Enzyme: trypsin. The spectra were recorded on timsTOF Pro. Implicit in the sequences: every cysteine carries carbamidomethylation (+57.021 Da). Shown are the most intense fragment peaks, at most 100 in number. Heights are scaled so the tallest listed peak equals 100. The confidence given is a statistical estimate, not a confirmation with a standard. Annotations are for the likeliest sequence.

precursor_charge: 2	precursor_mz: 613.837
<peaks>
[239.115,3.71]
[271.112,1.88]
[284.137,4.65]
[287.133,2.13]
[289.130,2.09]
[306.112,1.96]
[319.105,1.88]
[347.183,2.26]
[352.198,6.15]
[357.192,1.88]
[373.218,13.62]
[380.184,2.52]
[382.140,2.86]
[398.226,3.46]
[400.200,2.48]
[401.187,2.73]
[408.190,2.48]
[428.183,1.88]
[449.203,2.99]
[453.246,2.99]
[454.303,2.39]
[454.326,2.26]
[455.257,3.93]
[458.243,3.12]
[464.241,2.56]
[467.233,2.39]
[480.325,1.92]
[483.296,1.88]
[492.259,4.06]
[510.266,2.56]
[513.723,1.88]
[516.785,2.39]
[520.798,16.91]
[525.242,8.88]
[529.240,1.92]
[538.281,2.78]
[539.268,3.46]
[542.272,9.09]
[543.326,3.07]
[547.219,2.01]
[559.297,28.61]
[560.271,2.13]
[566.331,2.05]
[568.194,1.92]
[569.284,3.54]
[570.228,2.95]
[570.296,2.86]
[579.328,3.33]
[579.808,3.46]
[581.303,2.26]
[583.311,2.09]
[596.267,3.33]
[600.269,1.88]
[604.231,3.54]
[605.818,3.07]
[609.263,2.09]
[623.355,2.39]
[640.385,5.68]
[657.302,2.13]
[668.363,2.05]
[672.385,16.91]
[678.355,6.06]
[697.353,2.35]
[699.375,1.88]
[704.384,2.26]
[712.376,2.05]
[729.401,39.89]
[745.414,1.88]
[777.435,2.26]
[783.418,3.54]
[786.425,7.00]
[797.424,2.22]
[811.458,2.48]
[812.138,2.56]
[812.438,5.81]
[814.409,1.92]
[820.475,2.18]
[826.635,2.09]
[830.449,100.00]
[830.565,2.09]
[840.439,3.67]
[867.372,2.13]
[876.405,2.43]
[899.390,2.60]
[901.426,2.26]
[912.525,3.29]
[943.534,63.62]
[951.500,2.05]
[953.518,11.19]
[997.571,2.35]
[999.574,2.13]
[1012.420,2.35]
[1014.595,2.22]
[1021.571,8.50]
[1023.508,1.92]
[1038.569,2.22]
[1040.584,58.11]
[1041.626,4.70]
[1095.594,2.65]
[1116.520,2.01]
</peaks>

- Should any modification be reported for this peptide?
  No, nothing to report.

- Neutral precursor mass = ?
  1225.659 Da; that is (m/z − 1.00728) times 2.

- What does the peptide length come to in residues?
  Length: 10 residues.

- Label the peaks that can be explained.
  y3 373.218
y4 559.297
y5 672.385
y6 729.401
y7 830.449
y8 943.534
y9 1040.584
y9 2+ 520.798
b2 284.137
b6 668.363
b8 951.500
y4-NH3 542.272
y6-NH3 712.376
y7-H2O 812.438
internal-GIW 357.192

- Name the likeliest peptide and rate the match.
  WPITGIWPTR 0.99

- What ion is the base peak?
  The peak at m/z 830.449 is the ion y7, which here means the last 7 residues (TGIWPTR), charge 1+.

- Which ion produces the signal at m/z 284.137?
  m/z 284.137, ion b2, the first 2 residues (WP), charge 1+.